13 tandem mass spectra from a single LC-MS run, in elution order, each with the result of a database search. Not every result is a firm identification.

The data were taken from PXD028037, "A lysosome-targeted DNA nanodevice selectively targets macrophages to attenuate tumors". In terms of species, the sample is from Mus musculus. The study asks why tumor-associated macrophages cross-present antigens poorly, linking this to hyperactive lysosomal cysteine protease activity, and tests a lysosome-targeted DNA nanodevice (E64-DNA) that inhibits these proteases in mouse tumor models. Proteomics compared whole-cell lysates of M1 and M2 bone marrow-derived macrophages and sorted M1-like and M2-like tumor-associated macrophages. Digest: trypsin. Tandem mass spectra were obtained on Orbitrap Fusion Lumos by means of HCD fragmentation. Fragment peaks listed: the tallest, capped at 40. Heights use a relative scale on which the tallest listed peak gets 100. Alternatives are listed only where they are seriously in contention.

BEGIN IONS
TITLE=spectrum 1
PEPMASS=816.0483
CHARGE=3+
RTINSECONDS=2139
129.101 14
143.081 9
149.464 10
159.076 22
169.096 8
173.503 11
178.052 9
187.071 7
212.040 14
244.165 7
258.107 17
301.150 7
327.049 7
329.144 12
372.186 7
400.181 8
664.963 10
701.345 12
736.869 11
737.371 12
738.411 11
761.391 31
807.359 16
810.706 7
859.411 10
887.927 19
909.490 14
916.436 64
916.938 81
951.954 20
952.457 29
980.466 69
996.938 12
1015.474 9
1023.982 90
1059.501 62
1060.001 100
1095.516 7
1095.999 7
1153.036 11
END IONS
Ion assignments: 761.391 = y9 | 701.345 = y16++ | 736.869 = y17++ | 859.411 = y20++ | 887.927 = y21++ | 916.436 = y22++ | 951.954 = y23++ | 980.466 = y24++ | 1023.982 = y25++ | 1059.501 = y26++ | 143.081 = b2 | 258.107 = b3 | 329.144 = b4 | 400.181 = b5 | 1015.474 = y25-NH3++ | 301.150 = a4 | 372.186 = a5 | 159.076 = int(AS) | 187.071 = int(AN(+0.98)) | 737.371 = y17++ 13C | 916.938 = y22++ 13C | 952.457 = y23++ 13C | 1060.001 = y26++ 13C
Ranked matches:
1. AAN(+0.98)AASGAGGSSAAAGSRPGDGGSLGSGAR - highly likely, 90%
Modifications: deamidation on N3
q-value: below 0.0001
Taxon: Mus musculus
Measured neutral mass: 2445.123 Da
Residues the ladder does not order: S11-A13, A15-D21, G22-R30

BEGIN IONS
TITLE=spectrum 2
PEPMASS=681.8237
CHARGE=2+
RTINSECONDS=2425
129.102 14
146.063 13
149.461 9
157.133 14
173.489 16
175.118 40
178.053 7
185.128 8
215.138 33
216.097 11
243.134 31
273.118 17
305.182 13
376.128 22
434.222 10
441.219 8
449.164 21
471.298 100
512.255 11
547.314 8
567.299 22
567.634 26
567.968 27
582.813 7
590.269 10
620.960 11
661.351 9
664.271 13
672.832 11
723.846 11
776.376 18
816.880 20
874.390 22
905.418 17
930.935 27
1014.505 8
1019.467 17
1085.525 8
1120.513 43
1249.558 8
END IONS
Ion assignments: 305.182 = y3 | 434.222 = y4 | 547.314 = y5 | 661.351 = y6 | 776.376 = y7 | 905.418 = y8 | 1019.467 = y9 | 1120.513 = y10 | 1249.558 = y11 | 243.134 = b2 | 129.102 = y1-H2O | 215.138 = a2
Ranked matches:
1. IETNEN(+0.98)NLESAK - highly likely, 95%
Modifications: deamidation on N6
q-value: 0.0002
Taxon: Mus musculus
Measured neutral mass: 1361.633 Da
Residues the ladder does not order: S10-K12

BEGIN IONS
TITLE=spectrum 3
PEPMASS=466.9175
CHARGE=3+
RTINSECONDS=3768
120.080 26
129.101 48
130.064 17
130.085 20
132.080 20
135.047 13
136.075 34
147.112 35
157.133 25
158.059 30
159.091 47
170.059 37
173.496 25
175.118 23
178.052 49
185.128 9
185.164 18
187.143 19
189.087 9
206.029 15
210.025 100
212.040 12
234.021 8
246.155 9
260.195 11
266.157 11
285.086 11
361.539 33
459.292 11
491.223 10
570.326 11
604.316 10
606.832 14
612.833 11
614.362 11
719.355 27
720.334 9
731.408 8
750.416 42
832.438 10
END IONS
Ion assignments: 147.112 = y1 | 260.195 = y2 | 187.143 = y3++ | 606.832 = y10++ | 129.101 = y1-H2O | 130.085 = y1-NH3 | 159.091 = imm(W)
Ranked matches:
1. WDTTQKEHLLK - highly likely, 85%
2. anything else - less likely, 15%
Modifications: none
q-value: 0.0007
Taxon: Mus musculus
Measured neutral mass: 1397.731 Da
Peptide ends: one end was not made by the enzyme
Residues the ladder does not order: D2-H8

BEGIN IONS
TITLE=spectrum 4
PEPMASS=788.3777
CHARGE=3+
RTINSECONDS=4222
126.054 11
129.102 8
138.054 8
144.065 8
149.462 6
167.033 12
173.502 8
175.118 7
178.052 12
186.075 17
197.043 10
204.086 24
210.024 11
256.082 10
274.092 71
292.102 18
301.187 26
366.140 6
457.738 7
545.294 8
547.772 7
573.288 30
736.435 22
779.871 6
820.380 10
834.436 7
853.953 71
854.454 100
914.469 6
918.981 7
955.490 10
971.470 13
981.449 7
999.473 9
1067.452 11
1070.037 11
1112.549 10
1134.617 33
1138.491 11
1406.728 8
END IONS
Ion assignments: 175.118 = y1 | 820.380 = y7 | 1067.452 = y9 | 1138.491 = y10 | 999.473 = b9 | 1112.549 = b10 | 981.449 = b9-H2O | 547.772 = b10-H2O++ | 971.470 = a9
Ranked matches:
1. MVRPNQDGTLIASC(+57.02)SN(+0.98)DQTVR - more likely than not, 70%
2. MVRPNQDGTLIASC(+57.02)SNDQ(+0.98)TVR - less likely, 5%
3. anything else - less likely, 25%
Measured neutral mass: 2362.111 Da

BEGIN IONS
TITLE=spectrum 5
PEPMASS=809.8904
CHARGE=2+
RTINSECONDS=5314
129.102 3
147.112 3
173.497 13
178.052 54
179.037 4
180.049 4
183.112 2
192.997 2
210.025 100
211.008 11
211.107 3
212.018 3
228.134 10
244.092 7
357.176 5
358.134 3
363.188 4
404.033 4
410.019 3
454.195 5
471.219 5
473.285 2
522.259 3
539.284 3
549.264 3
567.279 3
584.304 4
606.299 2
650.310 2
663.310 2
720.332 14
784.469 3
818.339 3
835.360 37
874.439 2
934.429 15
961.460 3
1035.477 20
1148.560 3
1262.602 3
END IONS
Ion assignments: 147.112 = y1 | 363.188 = y3 | 549.264 = y4 | 663.310 = y6 | 720.332 = y7 | 835.360 = y8 | 934.429 = y9 | 1035.477 = y10 | 1148.560 = y11 | 1262.602 = y12 | 228.134 = b2 | 357.176 = b3 | 471.219 = b4 | 584.304 = b5 | 129.102 = y1-H2O | 818.339 = y8-NH3 | 211.107 = b2-NH3 | 454.195 = b4-NH3 | 567.279 = b5-NH3 | 358.134 = int(NEN)
Ranked matches:
1. LNENLTVN(+0.98)GGGWSEK - almost certain, 99%
Modifications: deamidation on N8
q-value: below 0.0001
Taxon: Mus musculus
Measured neutral mass: 1617.766 Da
Residues the ladder does not order: L1-N2, S13-E14

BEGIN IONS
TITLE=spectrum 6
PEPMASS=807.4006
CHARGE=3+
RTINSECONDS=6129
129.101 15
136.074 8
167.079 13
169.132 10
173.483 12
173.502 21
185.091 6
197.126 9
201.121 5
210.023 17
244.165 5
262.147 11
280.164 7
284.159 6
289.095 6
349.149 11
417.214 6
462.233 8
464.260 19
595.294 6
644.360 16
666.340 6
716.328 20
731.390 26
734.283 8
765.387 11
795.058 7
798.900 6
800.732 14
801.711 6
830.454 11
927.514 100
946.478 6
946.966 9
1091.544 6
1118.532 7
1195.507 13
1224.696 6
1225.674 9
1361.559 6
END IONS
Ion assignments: 244.165 = y2 | 644.360 = y6 | 731.390 = y7 | 830.454 = y8 | 927.514 = y9 | 464.260 = y9++ | 349.149 = b3 | 462.233 = b4 | 1195.507 = b10 | 129.101 = y1-H2O | 167.079 = int(PS-H2O) | 169.132 = int(PV-CO) | 185.091 = int(PS) | 197.126 = int(PV) | 201.121 = int(SL) | 284.159 = int(PVS) | 289.095 = int(C(+57.02)Q) | 136.074 = imm(Y)
Ranked matches:
1. QGYIC(+57.02)QTQTDPSLPVSPTTTPK via the M+1 peak - highly likely, 90%
Modifications: carbamidomethylation on C5
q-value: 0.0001
Taxon: Mus musculus
Measured neutral mass: 2419.180 Da (M+1 peak)
Residues the ladder does not order: Q1-Y3, C5-D10, P11-L13, P17-T20, P21-K22

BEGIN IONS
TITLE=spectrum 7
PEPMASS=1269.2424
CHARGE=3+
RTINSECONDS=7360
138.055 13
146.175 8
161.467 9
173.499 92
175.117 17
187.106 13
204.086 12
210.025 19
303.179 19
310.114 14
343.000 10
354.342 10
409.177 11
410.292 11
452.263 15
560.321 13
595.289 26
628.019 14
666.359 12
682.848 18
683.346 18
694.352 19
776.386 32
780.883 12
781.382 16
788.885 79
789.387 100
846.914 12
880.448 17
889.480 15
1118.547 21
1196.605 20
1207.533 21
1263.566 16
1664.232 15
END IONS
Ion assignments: 175.117 = y1 | 303.179 = y2 | 560.321 = y4 | 776.386 = y6 | 889.480 = y7 | 1118.547 = y9 | 682.848 = y11++ | 788.885 = y13++ | 187.106 = b2 | 595.289 = b6 | 694.352 = b7 | 781.382 = b8 | 880.448 = b9 | 666.359 = a7 | 310.114 = int(GHD) | 683.346 = y11++ 13C | 789.387 = y13++ 13C
Ranked matches:
1. SVVGHDVSVSVETQGDDWDTDPDFVNDISEKEQR via the M+1 peak - highly likely, 90%
Modifications: none
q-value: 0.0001
Taxon: Mus musculus
Measured neutral mass: 3804.705 Da (M+1 peak)
Residues the ladder does not order: S1-V2, V3-D6, S10-D21, P22-D23, F24-V25, N26-D27, S29-E30, K31-E32

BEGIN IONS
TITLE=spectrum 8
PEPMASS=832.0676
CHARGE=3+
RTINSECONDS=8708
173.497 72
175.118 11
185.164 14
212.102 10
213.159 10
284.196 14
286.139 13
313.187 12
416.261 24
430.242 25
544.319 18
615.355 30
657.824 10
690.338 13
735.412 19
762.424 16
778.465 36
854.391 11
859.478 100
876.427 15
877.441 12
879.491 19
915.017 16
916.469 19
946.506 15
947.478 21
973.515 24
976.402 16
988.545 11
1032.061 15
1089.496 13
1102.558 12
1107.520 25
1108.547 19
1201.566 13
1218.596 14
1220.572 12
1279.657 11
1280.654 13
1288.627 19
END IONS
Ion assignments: 175.118 = y1 | 416.261 = y4 | 544.319 = y5 | 615.355 = y6 | 762.424 = y7 | 859.478 = y8 | 430.242 = y8++ | 973.515 = y9 | 1102.558 = y10 | 1288.627 = y12 | 976.402 = b11-H2O | 1089.496 = b12-H2O | 185.164 = int(LV-CO) | 212.102 = int(NP) | 213.159 = int(LV) | 284.196 = int(LVA) | 286.139 = int(VAD)
Ranked matches:
1. VSN(+0.98)GAGSM(+15.99)SVSLVADENPFAQGALR - more likely than not, 75%
2. anything else - less likely, 25%
Measured neutral mass: 2493.181 Da

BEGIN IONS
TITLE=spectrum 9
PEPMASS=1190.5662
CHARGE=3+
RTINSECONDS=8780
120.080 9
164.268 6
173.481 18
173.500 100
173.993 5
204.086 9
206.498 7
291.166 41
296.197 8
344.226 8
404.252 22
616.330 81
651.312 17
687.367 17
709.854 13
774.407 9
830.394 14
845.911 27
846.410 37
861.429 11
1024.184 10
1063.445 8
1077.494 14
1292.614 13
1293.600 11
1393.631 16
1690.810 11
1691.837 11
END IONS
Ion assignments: 291.166 = y3 | 404.252 = y4 | 616.330 = y6 | 687.367 = y7 | 774.407 = y8 | 861.429 = y9 | 1077.494 = y11 | 1292.614 = y13 | 1393.631 = y14 | 1690.810 = y17 | 845.911 = y17++ | 296.197 = b3-H2O | 120.080 = imm(F) | 846.410 = y17++ 13C
Ranked matches:
1. ILSLAC(+57.02)SPN(+0.98)GASFVC(+57.02)SAAAPSLTSQTDSSAPDIGSK via the M+1 peak - highly likely, 90%
Modifications: carbamidomethylation on C6, deamidation on N9 and carbamidomethylation on C15
Taxon: Mus musculus
Measured neutral mass: 3568.677 Da (M+1 peak)
Residues the ladder does not order: I1-A19, P20-L22, S24-Q25, T26-D27, P31-D32, G34-K36

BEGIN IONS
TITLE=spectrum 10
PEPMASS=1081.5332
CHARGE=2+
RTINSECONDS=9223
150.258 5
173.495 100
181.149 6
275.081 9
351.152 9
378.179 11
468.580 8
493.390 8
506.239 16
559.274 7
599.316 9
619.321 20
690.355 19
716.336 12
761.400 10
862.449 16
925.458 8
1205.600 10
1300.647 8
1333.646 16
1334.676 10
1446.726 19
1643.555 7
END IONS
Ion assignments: 378.179 = y3 | 506.239 = y4 | 619.321 = y5 | 690.355 = y6 | 761.400 = y7 | 862.449 = y8 | 1205.600 = y11 | 1333.646 = y12 | 1446.726 = y13 | 716.336 = b7 | 275.081 = int(NC(+57.02))
Ranked matches:
1. GINC(+57.02)SALLQDDITAAIQC(+57.02)AK - highly likely, 90%
Modifications: carbamidomethylation on C4 and carbamidomethylation on C18
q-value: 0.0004
Measured neutral mass: 2161.052 Da
Peptide ends: one end was not made by the enzyme
Residues the ladder does not order: G1-L7, D10-I12, C18-K20

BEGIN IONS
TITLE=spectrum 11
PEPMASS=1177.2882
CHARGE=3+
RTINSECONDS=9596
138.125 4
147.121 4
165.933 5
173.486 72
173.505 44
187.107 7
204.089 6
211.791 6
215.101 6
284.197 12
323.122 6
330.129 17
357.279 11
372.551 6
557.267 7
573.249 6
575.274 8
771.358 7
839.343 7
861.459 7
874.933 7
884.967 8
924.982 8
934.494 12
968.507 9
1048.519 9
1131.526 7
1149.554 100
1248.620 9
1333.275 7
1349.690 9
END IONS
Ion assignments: 1149.554 = y11 | 575.274 = y11++ | 1248.620 = y12 | 284.197 = b3 | 924.982 = b18-H2O++ | 968.507 = b19-H2O++ | 330.129 = int(AEE)
Ranked matches:
1. AVLITDGSVLKPDSDQQVSILTVPAEESGSFAVR via the M+1 peak - about even, 60%
2. anything else - about even, 40%
Measured neutral mass: 3528.843 Da (M+1 peak)

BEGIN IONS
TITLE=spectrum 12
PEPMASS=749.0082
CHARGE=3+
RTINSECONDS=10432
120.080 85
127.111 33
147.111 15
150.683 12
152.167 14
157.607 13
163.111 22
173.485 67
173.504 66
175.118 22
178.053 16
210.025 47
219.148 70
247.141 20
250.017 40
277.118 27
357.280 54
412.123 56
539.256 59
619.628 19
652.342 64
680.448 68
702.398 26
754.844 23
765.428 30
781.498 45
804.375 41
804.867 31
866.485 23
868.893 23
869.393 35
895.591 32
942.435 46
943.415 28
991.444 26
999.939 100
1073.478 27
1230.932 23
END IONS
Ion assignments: 175.118 = y1 | 539.256 = y4 | 652.342 = y5 | 765.428 = y6 | 866.485 = y7 | 754.844 = y13++ | 804.375 = y14++ | 868.893 = y15++ | 942.435 = y16++ | 999.939 = y17++ | 1073.478 = y18++ | 247.141 = b2 | 991.444 = y17-NH3++ | 219.148 = a2 | 277.118 = int(FE) | 120.080 = imm(F) | 869.393 = y15++ 13C
Ranked matches:
1. VFDFEVSSEDMATLLSYNR and a sodium ion in place of a proton (+21.982 Da), position not fixed by the fragments - highly likely, 90%
Taxon: Mus musculus
Measured neutral mass: 2244.003 Da

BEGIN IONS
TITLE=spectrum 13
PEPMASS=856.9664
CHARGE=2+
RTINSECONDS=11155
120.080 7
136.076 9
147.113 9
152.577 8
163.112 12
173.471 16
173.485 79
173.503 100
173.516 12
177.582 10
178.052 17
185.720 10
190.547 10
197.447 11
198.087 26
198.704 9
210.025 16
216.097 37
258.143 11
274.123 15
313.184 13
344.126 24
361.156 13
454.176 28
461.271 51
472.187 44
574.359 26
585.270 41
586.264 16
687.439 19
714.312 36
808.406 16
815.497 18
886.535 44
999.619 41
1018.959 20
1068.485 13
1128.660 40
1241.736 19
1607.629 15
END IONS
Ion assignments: 147.113 = y1 | 461.271 = y5 | 574.359 = y6 | 687.439 = y7 | 815.497 = y8 | 886.535 = y9 | 999.619 = y10 | 1128.660 = y11 | 1241.736 = y12 | 274.123 = b2 | 361.156 = b3 | 472.187 = b4 | 585.270 = b5 | 714.312 = b6 | 454.176 = b4-H2O | 198.087 = int(GTG-H2O) | 216.097 = int(GTG) | 258.143 = int(TGV)
Ranked matches:
1. C(+57.02)ISQ(-17.03)LELAQLIGTGVK - more likely than not, 75%
2. anything else - less likely, 25%
Measured neutral mass: 1711.918 Da